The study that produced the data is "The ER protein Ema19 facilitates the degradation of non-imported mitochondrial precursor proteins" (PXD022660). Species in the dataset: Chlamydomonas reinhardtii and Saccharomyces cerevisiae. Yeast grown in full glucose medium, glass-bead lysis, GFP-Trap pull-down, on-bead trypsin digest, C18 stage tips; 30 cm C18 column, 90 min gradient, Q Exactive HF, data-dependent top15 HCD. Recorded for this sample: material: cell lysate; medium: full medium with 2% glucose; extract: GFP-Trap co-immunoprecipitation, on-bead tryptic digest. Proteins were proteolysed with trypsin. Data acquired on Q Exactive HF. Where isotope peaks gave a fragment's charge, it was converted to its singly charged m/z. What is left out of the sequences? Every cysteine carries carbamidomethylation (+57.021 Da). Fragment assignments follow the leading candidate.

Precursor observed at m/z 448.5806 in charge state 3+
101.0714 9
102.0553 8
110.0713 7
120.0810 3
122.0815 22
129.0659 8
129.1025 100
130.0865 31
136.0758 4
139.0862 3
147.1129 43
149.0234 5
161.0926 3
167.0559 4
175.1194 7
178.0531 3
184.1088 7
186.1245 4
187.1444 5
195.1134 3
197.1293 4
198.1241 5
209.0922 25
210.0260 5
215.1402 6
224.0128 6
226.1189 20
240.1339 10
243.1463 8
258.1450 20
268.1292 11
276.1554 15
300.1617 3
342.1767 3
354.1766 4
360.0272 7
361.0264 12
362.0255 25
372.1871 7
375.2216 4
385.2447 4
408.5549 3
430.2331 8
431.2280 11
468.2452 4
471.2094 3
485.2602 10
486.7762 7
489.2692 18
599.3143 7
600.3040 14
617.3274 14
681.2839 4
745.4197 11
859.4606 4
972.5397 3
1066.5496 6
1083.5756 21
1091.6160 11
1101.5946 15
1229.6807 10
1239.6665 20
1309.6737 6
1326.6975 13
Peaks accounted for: [(101.0714, "Imm-Q"), (102.0553, "Imm-E"), (129.1025, "y1-H2O"), (130.0865, "y1-NH3"), (147.1129, "y1"), (226.1189, "b2-NH3"), (243.1463, "b2"), (258.1450, "y2-H2O"), (276.1554, "y2"), (300.1617, "b5++"), (342.1767, "internal QNV"), (354.1766, "b3-H2O"), (372.1871, "b3"), (375.2216, "y3"), (430.2331, "y7++"), (468.2452, "b4-NH3"), (485.2602, "b8++"), (486.7762, "y8++"), (489.2692, "y4"), (599.3143, "b5"), (600.3040, "y5-NH3"), (617.3274, "y5"), (745.4197, "y6"), (859.4606, "y7"), (972.5397, "y8"), (1083.5756, "y9-H2O"), (1101.5946, "y9"), (1229.6807, "y10")]
Sequence: NKELNKQNVEK
How sure: confident
Mods: none
Monoisotopic mass: 1342.7205 Da
Bonds covered: 10 of 10
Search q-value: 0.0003
Protein match: Eukaryotic translation initiation factor 5B (FUN12, P39730)
Location: 124-134
Taxon: Saccharomyces cerevisiae
Observed mass: 1342.720 Da
Residues whose order the peaks leave open: none